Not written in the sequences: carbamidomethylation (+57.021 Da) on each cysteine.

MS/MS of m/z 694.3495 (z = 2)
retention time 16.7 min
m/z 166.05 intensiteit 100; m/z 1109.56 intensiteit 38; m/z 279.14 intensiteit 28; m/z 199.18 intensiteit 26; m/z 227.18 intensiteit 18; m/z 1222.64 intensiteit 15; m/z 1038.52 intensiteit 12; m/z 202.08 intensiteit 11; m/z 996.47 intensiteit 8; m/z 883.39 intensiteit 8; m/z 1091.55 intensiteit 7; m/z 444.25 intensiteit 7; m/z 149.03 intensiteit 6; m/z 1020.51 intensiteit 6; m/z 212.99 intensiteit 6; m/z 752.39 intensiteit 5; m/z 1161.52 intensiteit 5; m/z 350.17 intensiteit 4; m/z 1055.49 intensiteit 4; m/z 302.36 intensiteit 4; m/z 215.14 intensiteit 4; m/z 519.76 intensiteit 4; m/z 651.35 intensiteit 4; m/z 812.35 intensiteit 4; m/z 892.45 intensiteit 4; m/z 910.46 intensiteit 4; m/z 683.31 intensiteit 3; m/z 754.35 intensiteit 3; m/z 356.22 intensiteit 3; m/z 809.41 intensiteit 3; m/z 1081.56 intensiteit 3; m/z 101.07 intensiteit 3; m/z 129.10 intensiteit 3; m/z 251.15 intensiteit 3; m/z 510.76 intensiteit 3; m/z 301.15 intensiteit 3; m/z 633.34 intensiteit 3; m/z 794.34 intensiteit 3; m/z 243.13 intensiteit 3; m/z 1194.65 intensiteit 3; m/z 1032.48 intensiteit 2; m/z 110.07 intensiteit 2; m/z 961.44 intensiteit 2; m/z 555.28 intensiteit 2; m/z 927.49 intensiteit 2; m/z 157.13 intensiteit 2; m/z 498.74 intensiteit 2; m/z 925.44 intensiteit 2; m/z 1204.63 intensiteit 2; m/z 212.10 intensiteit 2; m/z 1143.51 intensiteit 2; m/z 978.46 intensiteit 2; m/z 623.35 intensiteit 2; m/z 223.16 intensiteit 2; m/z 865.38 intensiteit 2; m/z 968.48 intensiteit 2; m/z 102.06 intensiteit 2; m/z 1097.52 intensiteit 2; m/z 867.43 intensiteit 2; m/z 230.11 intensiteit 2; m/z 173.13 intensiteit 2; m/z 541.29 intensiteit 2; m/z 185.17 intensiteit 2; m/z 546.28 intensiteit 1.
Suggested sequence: ILEASHTGTQAIM(ox) (50%); alternatively ILEASHTGTQALM(ox) (50%)
These differ only by I and L, which have the same mass.
Interpreted peaks (best match): imm. Q (101.07); imm. E (102.06); imm. H (110.07); y1 (166.05); a2 (199.18); internal TQ-H2O (212.10); y2-CH4SO (215.14); b2 (227.18); internal TQ (230.11); internal LE (243.13); y2 (279.14); internal TQA (301.15); y3 (350.17); b3 (356.22); b10-H2O(2+) (510.76); b10(2+) (519.76); b11-H2O(2+) (546.28); b11(2+) (555.28); a6 (623.35); b6-H2O (633.34); b6 (651.35); b7 (752.39); b8 (809.41); b9-H2O (892.45); b9 (910.46); y9 (961.44); y10-CH4SO (968.48); b10-H2O (1020.51); y10 (1032.48); b10 (1038.52); a11 (1081.56); b11-H2O (1091.55); y11-CH4SO (1097.52); b11 (1109.56); y11-H2O (1143.51); y11 (1161.52); a12 (1194.65); b12-H2O (1204.63); b12 (1222.64)

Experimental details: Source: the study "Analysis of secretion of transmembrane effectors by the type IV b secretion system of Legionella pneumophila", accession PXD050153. In terms of species, the sample is from Legionella pneumophila. Protein digestion was performed with trypsin. Instrument = Q Exactive; fragmentation = HCD.